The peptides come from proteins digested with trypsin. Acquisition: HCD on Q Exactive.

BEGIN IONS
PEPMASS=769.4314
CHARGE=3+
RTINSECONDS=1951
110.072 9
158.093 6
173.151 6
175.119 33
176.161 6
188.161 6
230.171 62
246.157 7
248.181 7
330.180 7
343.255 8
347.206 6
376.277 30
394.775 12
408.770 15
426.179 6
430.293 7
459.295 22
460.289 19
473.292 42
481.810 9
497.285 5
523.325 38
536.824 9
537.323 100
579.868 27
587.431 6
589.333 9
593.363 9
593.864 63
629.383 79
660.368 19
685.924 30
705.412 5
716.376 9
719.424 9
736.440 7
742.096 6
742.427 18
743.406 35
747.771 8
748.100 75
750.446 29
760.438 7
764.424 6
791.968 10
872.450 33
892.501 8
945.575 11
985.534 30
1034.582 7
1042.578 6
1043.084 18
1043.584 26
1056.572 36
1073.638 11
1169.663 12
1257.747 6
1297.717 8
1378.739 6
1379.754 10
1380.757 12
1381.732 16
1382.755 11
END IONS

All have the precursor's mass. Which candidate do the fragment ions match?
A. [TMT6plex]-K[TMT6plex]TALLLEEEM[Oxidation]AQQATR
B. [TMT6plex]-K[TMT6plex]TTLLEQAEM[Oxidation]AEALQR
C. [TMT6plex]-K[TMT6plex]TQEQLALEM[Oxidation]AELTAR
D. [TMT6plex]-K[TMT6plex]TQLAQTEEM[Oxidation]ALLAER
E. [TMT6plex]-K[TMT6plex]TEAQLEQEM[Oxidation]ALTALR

Answer: C
The b and y ions that match come to 3 for A, 2 for B, 16 for C, 3 for D and 3 for E.

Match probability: 0.99
Peak annotations:
158.093 y1-NH3
175.119 y1
230.171 whole tag
246.157 y2
330.180 y3-NH3
347.206 y3
408.770 b3²⁺
460.289 y4
473.292 b4²⁺
537.323 b5²⁺
587.431 b1
589.333 y5
593.864 b6²⁺
629.383 b7²⁺
660.368 y6
685.924 b8²⁺
743.406 y7-CH4SO
748.100 p-CH4SO³⁺
750.446 b9²⁺
872.450 y8-CH4SO
945.575 b4
985.534 y9-CH4SO
1056.572 y10-CH4SO
1073.638 b5
1297.717 y12-CH4SO